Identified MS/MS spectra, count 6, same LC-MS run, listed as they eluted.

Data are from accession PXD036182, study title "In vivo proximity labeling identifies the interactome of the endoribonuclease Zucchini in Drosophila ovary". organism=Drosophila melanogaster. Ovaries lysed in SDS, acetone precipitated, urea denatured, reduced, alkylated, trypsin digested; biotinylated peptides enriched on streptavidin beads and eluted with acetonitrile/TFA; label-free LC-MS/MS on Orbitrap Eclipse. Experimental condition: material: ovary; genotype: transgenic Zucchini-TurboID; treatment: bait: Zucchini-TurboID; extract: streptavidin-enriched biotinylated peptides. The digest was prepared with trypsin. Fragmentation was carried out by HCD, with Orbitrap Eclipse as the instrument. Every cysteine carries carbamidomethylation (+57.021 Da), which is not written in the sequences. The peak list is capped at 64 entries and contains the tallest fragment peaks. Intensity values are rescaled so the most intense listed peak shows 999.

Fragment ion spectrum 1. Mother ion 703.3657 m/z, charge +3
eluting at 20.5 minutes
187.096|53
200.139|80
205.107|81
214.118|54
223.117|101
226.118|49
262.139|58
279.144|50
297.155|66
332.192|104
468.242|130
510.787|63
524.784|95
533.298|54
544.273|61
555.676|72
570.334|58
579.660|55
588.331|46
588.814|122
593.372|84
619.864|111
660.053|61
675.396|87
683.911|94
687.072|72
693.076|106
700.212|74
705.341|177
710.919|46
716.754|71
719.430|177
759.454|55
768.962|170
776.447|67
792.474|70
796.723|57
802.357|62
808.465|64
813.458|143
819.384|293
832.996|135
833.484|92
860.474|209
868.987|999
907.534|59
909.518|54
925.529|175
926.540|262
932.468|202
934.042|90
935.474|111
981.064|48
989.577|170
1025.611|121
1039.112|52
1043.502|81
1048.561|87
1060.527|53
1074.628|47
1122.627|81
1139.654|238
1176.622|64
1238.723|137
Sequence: (-17.03)-QKKAHVMEIQLNGGSIEDK
Confidence in the match: good, 90%
Interpreted peaks:
m/z 262.139: y2
m/z 468.242: b8²⁺
m/z 524.784: b9²⁺
m/z 588.814: b10²⁺
m/z 675.396: b6
m/z 705.341: y7
m/z 802.357: y8-NH3
m/z 819.384: y8
m/z 932.468: y9
m/z 935.474: b8
m/z 1043.502: y10-NH3
m/z 1048.561: b9
m/z 1060.527: y10
m/z 1176.622: b10

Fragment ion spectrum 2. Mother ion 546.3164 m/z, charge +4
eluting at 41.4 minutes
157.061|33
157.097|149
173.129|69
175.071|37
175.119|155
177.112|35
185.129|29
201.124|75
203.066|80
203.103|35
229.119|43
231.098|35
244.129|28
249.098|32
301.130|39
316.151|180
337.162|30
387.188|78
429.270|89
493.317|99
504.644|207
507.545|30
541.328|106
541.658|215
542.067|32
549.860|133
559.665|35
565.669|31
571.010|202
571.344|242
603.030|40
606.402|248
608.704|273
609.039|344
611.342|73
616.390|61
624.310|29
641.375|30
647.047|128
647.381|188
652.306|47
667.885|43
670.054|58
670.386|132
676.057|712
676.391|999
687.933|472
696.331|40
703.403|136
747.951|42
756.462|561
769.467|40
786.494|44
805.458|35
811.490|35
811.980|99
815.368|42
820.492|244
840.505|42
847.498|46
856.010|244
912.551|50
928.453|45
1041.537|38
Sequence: GVSDLAQHYLLKAGITAIRR
Confidence in the match: firm, 99%
Interpreted peaks:
m/z 157.097: b2
m/z 175.071: internal-SD-CO
m/z 175.119: y1
m/z 185.129: internal-LA
m/z 201.124: internal-DL-CO
m/z 203.066: internal-SD
m/z 229.119: internal-DL
m/z 244.129: b3
m/z 301.130: internal-HY
m/z 316.151: internal-SDL
m/z 337.162: internal-AQH
m/z 387.188: internal-SDLA
m/z 429.270: y8²⁺
m/z 493.317: y9²⁺
m/z 504.644: y13³⁺
m/z 549.860: y10²⁺
m/z 571.010: y15³⁺
m/z 571.344: y15³⁺ M+1
m/z 606.402: y11²⁺
m/z 608.704: y16³⁺
m/z 609.039: y16³⁺ M+1
m/z 616.390: y5
m/z 647.047: y17³⁺
m/z 647.381: y17³⁺ M+1
m/z 670.054: b19³⁺
m/z 670.386: b19³⁺ M+1
m/z 676.057: y18³⁺
m/z 676.391: y18³⁺ M+1
m/z 687.933: y12²⁺
m/z 747.951: y13-NH3²⁺
m/z 756.462: y13²⁺
m/z 769.467: y7-NH3
m/z 786.494: y7
m/z 811.490: y14-H2O²⁺
m/z 811.980: y14-NH3²⁺
m/z 820.492: y14²⁺
m/z 840.505: y8-NH3
m/z 847.498: y15-NH3²⁺
m/z 856.010: y15²⁺
m/z 912.551: y16²⁺

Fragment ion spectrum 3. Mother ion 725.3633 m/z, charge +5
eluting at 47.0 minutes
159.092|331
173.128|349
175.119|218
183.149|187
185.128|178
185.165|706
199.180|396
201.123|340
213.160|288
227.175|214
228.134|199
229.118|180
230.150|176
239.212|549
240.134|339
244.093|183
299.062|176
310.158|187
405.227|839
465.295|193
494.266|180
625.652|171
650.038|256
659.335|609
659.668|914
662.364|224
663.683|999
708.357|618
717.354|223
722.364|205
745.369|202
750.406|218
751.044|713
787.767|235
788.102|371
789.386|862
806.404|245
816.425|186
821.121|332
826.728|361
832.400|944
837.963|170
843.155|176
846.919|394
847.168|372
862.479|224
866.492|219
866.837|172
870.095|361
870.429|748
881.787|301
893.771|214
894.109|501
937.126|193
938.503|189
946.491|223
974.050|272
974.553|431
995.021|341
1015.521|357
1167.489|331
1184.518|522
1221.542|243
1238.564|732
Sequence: (-17.03)-QKYGKVEQALEDQFTSGRILACISSRPGQCGR
Confidence in the match: good, 90%
Interpreted peaks:
m/z 175.119: y1
m/z 240.134: b2
m/z 625.652: y17³⁺
m/z 659.335: y18³⁺
m/z 659.668: y18³⁺ M+1
m/z 708.357: y19³⁺
m/z 751.044: y20³⁺
m/z 789.386: y21³⁺
m/z 816.425: b7
m/z 832.400: y22³⁺
m/z 870.095: y23³⁺
m/z 870.429: y23³⁺ M+1
m/z 893.771: y24³⁺
m/z 894.109: y24³⁺ M+1
m/z 1015.521: b9

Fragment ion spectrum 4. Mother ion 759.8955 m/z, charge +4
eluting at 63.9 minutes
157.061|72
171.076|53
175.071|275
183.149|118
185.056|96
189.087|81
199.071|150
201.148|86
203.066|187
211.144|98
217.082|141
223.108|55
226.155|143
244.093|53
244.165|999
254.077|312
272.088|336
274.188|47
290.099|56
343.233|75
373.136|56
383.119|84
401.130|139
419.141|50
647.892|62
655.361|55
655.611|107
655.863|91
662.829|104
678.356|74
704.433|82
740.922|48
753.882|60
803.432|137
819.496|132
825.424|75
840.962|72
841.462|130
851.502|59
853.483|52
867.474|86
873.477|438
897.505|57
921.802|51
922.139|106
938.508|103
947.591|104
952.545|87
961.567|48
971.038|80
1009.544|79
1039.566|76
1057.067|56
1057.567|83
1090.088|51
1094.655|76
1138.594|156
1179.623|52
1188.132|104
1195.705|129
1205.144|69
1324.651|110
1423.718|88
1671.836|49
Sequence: DSSEPLTQTHFIAEGEVTFKSLLYVPK
Confidence in the match: firm, 99%
Interpreted peaks:
m/z 175.071: a2
m/z 183.149: internal-PL-CO
m/z 185.056: b2-H2O
m/z 189.087: internal-SE-CO
m/z 199.071: internal-SE-H2O
m/z 203.066: b2
m/z 211.144: internal-PL
m/z 217.082: internal-SE
m/z 226.155: y2-H2O
m/z 244.165: y2
m/z 272.088: b3-H2O
m/z 290.099: b3
m/z 343.233: y3
m/z 401.130: b4-H2O
m/z 419.141: b4
m/z 647.892: y11²⁺
m/z 678.356: internal-PLTQTH
m/z 740.922: y13²⁺
m/z 803.432: y21³⁺
m/z 819.496: y7
m/z 840.962: y15²⁺
m/z 841.462: y15²⁺ M+1
m/z 873.477: y23³⁺
m/z 897.505: y16²⁺
m/z 947.591: y8
m/z 971.038: y17²⁺
m/z 1039.566: y18²⁺
m/z 1090.088: y19²⁺
m/z 1094.655: y9
m/z 1195.705: y10

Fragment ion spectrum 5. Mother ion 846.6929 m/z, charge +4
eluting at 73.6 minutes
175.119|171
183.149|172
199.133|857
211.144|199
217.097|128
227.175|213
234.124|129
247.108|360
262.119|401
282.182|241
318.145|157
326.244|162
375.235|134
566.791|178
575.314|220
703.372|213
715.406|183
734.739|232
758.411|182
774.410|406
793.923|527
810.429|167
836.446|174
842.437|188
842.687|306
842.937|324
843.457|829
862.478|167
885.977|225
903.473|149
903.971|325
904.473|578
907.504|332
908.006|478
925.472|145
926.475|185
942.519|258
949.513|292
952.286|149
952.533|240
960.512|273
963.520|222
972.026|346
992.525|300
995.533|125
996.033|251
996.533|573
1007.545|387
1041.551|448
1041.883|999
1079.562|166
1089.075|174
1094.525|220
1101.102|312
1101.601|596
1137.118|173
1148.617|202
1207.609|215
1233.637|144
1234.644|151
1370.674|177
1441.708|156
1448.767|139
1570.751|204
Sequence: FNFETGRIELYAEKVAARGLCAIAQAESLR
Confidence in the match: firm, 99%
Interpreted peaks:
m/z 175.119: y1
m/z 234.124: a2
m/z 262.119: b2
m/z 375.235: y3
m/z 575.314: y5
m/z 703.372: y6
m/z 758.411: y14²⁺
m/z 774.410: y7
m/z 793.923: y15²⁺
m/z 842.437: parent-NH3⁴⁺
m/z 842.687: parent-NH3⁴⁺ M+1
m/z 842.937: parent-NH3⁴⁺ M+2
m/z 843.457: y16²⁺
m/z 907.504: y17²⁺
m/z 908.006: y17²⁺ M+1
m/z 926.475: b16-NH3²⁺
m/z 949.513: y26³⁺
m/z 963.520: y18-NH3²⁺
m/z 972.026: y18²⁺
m/z 992.525: y27³⁺
m/z 1007.545: y19²⁺
m/z 1041.551: y28³⁺
m/z 1041.883: y28³⁺ M+1
m/z 1079.562: y29³⁺
m/z 1089.075: y20²⁺
m/z 1094.525: b9
m/z 1207.609: b10
m/z 1370.674: b11
m/z 1441.708: b12
m/z 1570.751: b13

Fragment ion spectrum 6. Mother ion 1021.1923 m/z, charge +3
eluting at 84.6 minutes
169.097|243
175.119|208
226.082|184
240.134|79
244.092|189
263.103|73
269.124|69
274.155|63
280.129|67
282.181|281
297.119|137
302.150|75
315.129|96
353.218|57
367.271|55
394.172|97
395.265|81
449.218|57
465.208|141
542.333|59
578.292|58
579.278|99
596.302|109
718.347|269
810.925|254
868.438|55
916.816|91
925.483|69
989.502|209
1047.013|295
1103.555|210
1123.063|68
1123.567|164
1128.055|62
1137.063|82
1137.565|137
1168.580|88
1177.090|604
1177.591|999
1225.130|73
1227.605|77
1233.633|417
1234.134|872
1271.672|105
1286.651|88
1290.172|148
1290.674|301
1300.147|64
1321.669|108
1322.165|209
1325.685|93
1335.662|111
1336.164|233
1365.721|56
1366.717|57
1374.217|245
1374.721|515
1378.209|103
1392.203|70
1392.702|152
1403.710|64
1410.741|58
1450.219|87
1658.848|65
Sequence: ENAPAIIFIDEIDAIATKRFDAQTGADR
Confidence in the match: good, 90%
Interpreted peaks:
m/z 169.097: internal-AP
m/z 175.119: y1
m/z 226.082: b2-H2O
m/z 240.134: internal-APA
m/z 244.092: b2
m/z 263.103: internal-FD
m/z 282.181: internal-PAI
m/z 297.119: b3-H2O
m/z 315.129: b3
m/z 353.218: internal-APAI
m/z 394.172: b4-H2O
m/z 395.265: internal-PAII
m/z 465.208: b5-H2O
m/z 542.333: internal-PAIIF
m/z 578.292: b6-H2O
m/z 579.278: b6-NH3
m/z 596.302: b6
m/z 718.347: y7
m/z 810.925: y15²⁺
m/z 868.438: y16²⁺
m/z 989.502: y18²⁺
m/z 1047.013: y19²⁺
m/z 1103.555: y20²⁺
m/z 1168.580: y21-NH3²⁺
m/z 1177.090: y21²⁺
m/z 1177.591: y21²⁺ M+1
m/z 1233.633: y22²⁺
m/z 1234.134: y22²⁺ M+1
m/z 1290.172: y23²⁺
m/z 1290.674: y23²⁺ M+1
m/z 1325.685: y24²⁺
m/z 1374.217: y25²⁺
m/z 1374.721: y25²⁺ M+1
m/z 1378.209: b26-NH3²⁺